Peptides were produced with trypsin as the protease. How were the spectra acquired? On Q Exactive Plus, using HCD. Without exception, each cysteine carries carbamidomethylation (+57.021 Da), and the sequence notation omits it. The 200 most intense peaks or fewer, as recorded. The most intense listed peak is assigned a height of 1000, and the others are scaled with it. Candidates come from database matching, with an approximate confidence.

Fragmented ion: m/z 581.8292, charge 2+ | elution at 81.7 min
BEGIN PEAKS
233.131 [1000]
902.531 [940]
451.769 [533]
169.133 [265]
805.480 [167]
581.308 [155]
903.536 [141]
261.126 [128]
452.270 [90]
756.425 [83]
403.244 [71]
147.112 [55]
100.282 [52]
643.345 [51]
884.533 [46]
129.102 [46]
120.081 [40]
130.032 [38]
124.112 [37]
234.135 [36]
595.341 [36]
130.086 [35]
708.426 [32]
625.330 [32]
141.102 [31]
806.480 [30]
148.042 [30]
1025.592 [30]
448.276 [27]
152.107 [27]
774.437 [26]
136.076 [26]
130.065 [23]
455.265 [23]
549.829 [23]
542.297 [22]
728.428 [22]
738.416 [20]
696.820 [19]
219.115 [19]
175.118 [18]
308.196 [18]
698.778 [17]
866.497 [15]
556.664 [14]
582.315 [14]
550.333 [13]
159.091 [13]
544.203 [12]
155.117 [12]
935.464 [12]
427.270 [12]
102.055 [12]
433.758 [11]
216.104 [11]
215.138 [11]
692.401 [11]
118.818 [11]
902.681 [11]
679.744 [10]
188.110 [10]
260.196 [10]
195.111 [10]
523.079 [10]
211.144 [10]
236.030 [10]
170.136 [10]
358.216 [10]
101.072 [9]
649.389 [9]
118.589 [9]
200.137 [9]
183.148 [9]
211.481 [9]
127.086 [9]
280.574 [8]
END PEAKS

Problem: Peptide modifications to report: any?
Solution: Modified: yes (oxidation on M1).

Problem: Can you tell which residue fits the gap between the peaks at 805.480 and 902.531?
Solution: Difference 97.051, in line with proline (P) (residue mass 97.053).

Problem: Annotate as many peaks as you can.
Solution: y1 at 147.112, y2 at 260.196, y4 at 448.276, y5 at 595.341, y6 at 708.426, y7 at 805.480, y7++ at 403.244, y8 at 902.531, y8++ at 451.769, b2 at 261.126, y1-H2O at 129.102, y1-NH3 at 130.086, b7-CH4SO at 738.416, a2 at 233.131, parent-CH4SO++ at 549.829, internal IP-CO at 183.148, internal PP at 195.111, internal IP at 211.144, internal TI at 215.138, internal IPP at 308.196, internal PPLF at 455.265, internal PPLFS at 542.297, internal PPLFST at 643.345, immonium F at 120.081, a2 iso1 at 234.135, y8++ iso1 at 452.270, parent-CH4SO++ iso1 at 550.333, y7 iso1 at 806.480, y8 iso1 at 903.536

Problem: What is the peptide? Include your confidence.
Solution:
#1 M[+15.9949]IPPLFSTIK, near certain

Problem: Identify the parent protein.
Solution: Flotillin-like (AXG93_2189s1430, A0A176WQX3), residues 532 to 541; the same sequence is also encoded elsewhere (other genes: 1).

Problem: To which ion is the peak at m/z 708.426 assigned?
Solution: m/z 708.426 is labelled y6, which refers to the last 6 residues (LFSTIK), charge 1+.

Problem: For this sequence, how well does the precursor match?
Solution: The deviation from the calculated m/z of 581.8307 is -2.5 ppm.